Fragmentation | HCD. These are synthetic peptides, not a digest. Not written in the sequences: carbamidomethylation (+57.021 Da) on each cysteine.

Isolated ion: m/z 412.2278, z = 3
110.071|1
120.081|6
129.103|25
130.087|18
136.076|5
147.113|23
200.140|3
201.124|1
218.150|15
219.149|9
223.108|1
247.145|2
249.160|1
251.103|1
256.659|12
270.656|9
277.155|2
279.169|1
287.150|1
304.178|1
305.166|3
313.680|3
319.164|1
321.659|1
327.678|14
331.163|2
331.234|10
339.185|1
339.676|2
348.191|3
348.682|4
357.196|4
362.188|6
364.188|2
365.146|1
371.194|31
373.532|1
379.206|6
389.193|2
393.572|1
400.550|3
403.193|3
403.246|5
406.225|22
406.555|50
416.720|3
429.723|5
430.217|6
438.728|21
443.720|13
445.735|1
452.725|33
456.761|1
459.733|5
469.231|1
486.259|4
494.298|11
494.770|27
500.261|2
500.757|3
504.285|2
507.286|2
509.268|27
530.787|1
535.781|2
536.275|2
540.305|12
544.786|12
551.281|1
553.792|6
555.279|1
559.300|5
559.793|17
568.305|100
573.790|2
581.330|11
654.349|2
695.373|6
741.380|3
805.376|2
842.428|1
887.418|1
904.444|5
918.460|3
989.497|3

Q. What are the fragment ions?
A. 147.113: y1, 218.150: y2, 331.234: y3, 494.298: y4, 581.330: y5, 695.373: y6, 348.191: y6^2, 416.720: y7^2, 494.770: y8^2, 568.305: y9^2, 379.206: y9^3, 247.145: b2, 403.246: b3, 540.305: b4, 270.656: b4^2, 654.349: b5, 327.678: b5^2, 741.380: b6, 371.194: b6^2, 904.444: b7, 452.725: b7^2, 509.268: b8^2, 544.786: b9^2, 129.103: y1-H2O, 130.087: y1-NH3, 200.140: y2-H2O, 201.124: y2-NH3, 339.185: y6-H2O^2, 339.676: y6-NH3^2, 486.259: y8-NH3^2, 559.300: y9-H2O^2, 559.793: y9-NH3^2, 319.164: b5-NH3^2, 362.188: b6-H2O^2, 887.418: b7-NH3, 443.720: b7-H2O^2, 500.261: b8-H2O^2, 500.757: b8-NH3^2, 535.781: b9-H2O^2, 536.275: b9-NH3^2, 219.149: a2, 406.225: prec-H2O^3, 406.555: prec-NH3^3, 223.108: int SY-CO, 249.160: int YL-CO, 251.103: int SY, 277.155: int YL, 304.178: int FR, 364.188: int SYL, 365.146: int NSY, 555.279: int FRHN, 110.071: H immonium, 120.081: F immonium, 136.076: Y immonium

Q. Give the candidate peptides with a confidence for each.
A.
1. VFRHNSYLAK	99%